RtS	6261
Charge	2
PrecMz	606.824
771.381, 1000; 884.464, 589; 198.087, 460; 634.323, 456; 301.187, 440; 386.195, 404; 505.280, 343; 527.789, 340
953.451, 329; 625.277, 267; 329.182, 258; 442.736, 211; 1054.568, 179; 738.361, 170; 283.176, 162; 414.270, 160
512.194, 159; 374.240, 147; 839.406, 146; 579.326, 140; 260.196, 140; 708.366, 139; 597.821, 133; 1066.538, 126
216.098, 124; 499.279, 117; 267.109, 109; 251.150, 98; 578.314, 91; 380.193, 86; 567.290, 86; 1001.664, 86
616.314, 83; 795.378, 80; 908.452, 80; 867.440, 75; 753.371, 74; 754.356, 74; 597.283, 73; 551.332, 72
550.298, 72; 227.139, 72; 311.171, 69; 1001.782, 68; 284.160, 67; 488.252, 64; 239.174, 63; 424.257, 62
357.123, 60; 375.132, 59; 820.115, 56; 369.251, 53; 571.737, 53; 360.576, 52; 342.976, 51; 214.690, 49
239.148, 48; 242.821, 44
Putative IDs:
* GTGLLHEMNLK (confidence 0.99)
Modifications: none
Formula: C52H89N15O16S
Cleavages seen: 10 of 10
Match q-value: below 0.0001
Protein match: Small ribosomal subunit protein bS16 (rpsP, Q8KD88)
Taxon: Chlorobaculum tepidum
Observed mass: 1211.633 Da
Stretches of unproven order: none
What each peak is:
771.381 → y(6)
884.464 → y(7)
198.087 → b(3)-H2O
634.323 → y(5)
301.187 → a(4)
386.195 → y(6) 2+
505.280 → y(4)
527.789 → y(9) 2+
953.451 → b(9)
329.182 → b(4)
442.736 → y(7) 2+
1054.568 → y(9)
512.194 → int(HEMN)
374.240 → y(3)
839.406 → b(8)
579.326 → b(6)
260.196 → y(2)
708.366 → b(7)
597.821 → p-H2O 2+
1066.538 → b(10)
216.098 → b(3)
499.279 → y(8) 2+
267.109 → int(HE)
251.150 → int(LH)
578.314 → y(10) 2+
380.193 → int(LHE)
616.314 → y(5)-H2O
867.440 → y(7)-NH3
753.371 → y(6)-H2O
754.356 → y(6)-NH3
551.332 → a(6)
311.171 → b(4)-H2O
488.252 → y(4)-NH3
424.257 → b(5)-H2O
357.123 → int(EMN-H2O)
375.132 → int(EMN)

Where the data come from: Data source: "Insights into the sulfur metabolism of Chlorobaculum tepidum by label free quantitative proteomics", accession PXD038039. This one is from Chlorobaculum tepidum TLS. Recorded for this sample: material: whole cell lysate; time: 40 hours post incubation. The peptides come from proteins digested with trypsin. Ion dissociation was performed by HCD.